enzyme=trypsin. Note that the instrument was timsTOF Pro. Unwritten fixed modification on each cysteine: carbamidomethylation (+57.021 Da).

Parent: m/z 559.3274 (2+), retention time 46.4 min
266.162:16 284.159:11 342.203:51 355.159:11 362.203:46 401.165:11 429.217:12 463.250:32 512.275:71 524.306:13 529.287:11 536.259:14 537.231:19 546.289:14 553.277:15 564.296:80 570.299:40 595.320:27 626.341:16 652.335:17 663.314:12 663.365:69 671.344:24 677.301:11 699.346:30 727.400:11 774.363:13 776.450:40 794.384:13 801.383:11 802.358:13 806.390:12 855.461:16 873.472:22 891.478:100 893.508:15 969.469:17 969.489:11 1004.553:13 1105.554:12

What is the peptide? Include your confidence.
LLDIVTTTNK, confident, 99%

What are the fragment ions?
342.203 (b_3); 362.203 (y_3); 463.250 (y_4); 546.289 (y_5-H2O); 564.296 (y_5); 663.365 (y_6); 776.450 (y_7); 873.472 (y_8-H2O); 891.478 (y_8); 1004.553 (y_9)

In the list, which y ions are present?
y3, y4, y5, y6, y7, y8 and y9.

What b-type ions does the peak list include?
b3.

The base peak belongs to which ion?
You are looking at y_8 at m/z 891.478, which corresponds to the last 8 residues (DIVTTTNK), charge 1+.